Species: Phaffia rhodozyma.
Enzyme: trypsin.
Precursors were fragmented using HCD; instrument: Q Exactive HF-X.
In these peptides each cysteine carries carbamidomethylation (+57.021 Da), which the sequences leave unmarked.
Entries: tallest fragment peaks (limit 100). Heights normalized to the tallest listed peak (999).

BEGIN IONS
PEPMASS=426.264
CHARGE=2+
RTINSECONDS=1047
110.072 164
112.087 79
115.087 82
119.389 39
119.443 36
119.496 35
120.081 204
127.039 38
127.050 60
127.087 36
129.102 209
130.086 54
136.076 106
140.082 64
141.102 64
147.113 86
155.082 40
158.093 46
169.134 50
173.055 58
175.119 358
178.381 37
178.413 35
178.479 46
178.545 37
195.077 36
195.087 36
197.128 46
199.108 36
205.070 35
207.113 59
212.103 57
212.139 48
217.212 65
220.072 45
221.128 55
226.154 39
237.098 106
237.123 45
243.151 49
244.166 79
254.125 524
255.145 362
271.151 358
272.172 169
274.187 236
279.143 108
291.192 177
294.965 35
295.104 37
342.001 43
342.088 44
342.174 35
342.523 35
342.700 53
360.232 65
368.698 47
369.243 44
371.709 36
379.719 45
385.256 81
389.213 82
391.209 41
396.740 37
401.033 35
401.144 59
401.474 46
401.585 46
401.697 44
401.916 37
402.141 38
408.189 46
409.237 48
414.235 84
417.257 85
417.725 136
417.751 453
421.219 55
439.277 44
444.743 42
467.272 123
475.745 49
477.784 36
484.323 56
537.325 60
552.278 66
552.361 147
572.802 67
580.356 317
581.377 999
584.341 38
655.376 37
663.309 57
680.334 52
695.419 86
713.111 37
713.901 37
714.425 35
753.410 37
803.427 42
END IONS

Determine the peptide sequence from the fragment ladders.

Charge 2+ and m/z 426.264 put the neutral mass of the precursor at 850.513 Da.

y ladder, read from the C-terminal end, beginning with water plus a proton (19.018):
y1 175.119: +156.101 = R
y2 272.172: +97.053 = P
y3 385.256: +113.084 = L/I
y4 484.323: +99.067 = V
y5 581.377: +97.054 = P
MH+ - last y ion: 270.14 = maybe N + R; order not shown

b-ion series, N-terminus onward, starting at 1.007 (a proton):
b2 271.151: +270.144 = maybe N + R; order not shown
b4 467.272: +196.121 = maybe P + V; order not shown
b5 580.356: +113.084 = L/I
The last b ion falls 253.15 short of MH+ minus water, which corresponds to maybe P + R; order not shown

These singly charged ions give only part of the sequence: [270.144 Da]PVLPR. L stands for leucine or isoleucine, which have the same mass.

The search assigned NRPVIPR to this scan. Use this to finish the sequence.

- NR: calculated 270.144, observed 270.144
Its calculated mass is 850.514 Da, and the precursor gives 850.513.

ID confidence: secure, 99%
Fragment matches:
immonium R-NH3 112.087
y1-NH3 158.093
int. PV-CO 169.134
y1 175.119
int. PV 197.128
b2-NH3 254.125
y2-NH3 255.145
b2 271.151
y2 272.172
y5++ 291.192
y6++ 369.243
y3 385.256
precursor-H2O++ 417.257
precursor-NH3++ 417.751
a4 439.277
b4 467.272
y4 484.323
a5 552.361
b5 580.356
y5 581.377